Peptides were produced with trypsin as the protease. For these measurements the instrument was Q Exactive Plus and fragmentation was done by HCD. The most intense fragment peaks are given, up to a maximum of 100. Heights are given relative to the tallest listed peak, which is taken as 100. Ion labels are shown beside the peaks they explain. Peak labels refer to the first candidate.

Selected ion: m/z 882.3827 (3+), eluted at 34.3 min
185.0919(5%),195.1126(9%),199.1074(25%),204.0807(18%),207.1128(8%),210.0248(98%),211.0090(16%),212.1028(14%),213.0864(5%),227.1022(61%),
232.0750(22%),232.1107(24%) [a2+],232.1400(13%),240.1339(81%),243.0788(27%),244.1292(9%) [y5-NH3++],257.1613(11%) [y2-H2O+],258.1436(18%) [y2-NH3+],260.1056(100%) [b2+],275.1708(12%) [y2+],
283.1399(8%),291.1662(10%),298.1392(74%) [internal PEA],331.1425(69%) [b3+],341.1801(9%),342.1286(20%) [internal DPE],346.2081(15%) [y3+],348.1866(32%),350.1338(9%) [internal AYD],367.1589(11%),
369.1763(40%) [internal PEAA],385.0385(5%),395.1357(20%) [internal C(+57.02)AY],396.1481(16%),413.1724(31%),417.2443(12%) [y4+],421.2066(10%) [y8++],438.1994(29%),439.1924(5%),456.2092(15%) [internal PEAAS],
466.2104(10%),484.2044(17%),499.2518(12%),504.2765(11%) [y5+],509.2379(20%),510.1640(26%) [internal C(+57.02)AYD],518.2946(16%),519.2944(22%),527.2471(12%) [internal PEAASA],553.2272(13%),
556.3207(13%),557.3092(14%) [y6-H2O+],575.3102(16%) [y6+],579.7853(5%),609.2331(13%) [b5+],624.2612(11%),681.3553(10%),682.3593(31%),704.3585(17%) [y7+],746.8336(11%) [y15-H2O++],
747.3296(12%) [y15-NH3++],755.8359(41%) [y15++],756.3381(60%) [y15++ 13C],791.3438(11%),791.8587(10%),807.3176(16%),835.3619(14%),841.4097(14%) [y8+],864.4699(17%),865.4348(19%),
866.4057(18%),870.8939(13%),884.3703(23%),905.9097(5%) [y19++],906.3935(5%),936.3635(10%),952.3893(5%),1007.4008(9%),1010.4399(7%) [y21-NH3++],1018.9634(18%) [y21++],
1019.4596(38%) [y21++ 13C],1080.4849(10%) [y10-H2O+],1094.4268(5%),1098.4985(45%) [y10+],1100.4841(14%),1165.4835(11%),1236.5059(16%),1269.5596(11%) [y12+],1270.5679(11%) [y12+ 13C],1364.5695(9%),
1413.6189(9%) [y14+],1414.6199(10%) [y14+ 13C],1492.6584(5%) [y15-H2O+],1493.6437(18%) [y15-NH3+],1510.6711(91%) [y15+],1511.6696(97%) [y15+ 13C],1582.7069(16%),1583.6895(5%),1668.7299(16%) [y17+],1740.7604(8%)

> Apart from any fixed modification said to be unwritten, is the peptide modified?
Yes. What should be reported: carbamidomethylation on C2 and carbamidomethylation on C18.

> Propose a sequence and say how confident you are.
VC(+57.02)AYDPEAASAPGSGNPC(+57.02)HEASAAQK
Est. probability: 99%
Other candidates: n/a

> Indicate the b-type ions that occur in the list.
b2, b3 and b5.

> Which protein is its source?
Dermcidin (DCD, P81605), residues 17 to 42.